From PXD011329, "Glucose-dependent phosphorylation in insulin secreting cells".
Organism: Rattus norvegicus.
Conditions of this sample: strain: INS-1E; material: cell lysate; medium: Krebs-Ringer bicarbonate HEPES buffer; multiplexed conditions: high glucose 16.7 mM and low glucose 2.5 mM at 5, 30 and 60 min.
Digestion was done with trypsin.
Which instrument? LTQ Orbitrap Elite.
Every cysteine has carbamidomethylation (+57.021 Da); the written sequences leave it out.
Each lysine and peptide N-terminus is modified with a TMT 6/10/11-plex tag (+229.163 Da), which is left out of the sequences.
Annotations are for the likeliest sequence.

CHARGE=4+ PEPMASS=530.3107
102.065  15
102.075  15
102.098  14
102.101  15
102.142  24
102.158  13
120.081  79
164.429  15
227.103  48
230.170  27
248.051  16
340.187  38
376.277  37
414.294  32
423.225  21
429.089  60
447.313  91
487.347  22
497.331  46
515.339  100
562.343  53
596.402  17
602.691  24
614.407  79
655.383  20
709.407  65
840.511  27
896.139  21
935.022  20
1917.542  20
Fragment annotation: 376.277 y1 +K; 447.313 y2 +A; 562.343 y3 +D; 709.407 y4 +F; 414.294 b2 +AL; 515.339 b3 +T; 614.407 b4 +V; 840.511 b6 +PE; 497.331 b3-H2O; 596.402 b4-H2O; 487.347 a3; 227.103 PE internal; 340.187 PEL internal; 120.081 immonium F; 230.170 intact tag
Best match: ALTVPELTQQVFDAK
Conf.: very high, 99%
Other contenders: none
Calculated monoisotopic mass: 2117.2138 Da | Error: -0.1 ppm | Bonds covered: 8 of 14 | Protein match: Tubulin beta-5 chain (Tubb5, P69897) | Location: 283-297 | Stretches of unproven order: A1-L2, P5-E6, L7-V11